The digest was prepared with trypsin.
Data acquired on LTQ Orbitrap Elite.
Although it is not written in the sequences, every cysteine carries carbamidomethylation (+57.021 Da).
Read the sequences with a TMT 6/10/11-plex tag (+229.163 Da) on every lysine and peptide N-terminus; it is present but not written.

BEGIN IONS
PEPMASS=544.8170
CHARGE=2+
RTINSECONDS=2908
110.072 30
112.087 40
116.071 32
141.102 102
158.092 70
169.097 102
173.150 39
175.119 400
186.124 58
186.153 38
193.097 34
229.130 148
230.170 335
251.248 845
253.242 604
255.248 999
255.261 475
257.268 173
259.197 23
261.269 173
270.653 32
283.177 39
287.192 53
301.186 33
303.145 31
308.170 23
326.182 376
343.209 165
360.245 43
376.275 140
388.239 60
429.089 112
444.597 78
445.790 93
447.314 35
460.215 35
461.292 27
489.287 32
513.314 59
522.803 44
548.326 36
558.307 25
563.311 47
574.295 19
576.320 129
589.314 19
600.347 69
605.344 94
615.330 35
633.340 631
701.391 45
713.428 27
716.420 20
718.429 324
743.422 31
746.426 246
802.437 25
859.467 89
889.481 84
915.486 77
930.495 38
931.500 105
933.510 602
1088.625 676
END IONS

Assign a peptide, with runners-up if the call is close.
GTTSGIPAR 99%

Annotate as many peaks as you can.
precursor (1088.625), b(5) (633.340), y(1) (175.119), y(3)-NH3 (326.182), intact tag (230.170), a(6) (718.429), b(6) (746.426), y(3) (343.209), y(2)-NH3 (229.130), b(4) (576.320), a(5) (605.344), y(1)-NH3 (158.092), y(6) (600.347), b(2) (388.239), y(5) (513.314), b(1) (287.192), y(7) (701.391), a(2) (360.245), immonium R-NH3 (112.087), a(4) (548.326), b(5)-H2O (615.330), b(3) (489.287), a(3) (461.292), y(8) (802.437), b(4)-H2O (558.307), a(1) (259.197)

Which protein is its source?
Apple domain-containing protein (A0A3Q2D220), residues 257 to 265; the same sequence is also encoded elsewhere (other genes: 1).

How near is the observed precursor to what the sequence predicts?
Error in ppm: +0.5 (calculated m/z 544.8167).

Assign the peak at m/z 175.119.
m/z 175.119: y(1), the last residue (R), charge 1+.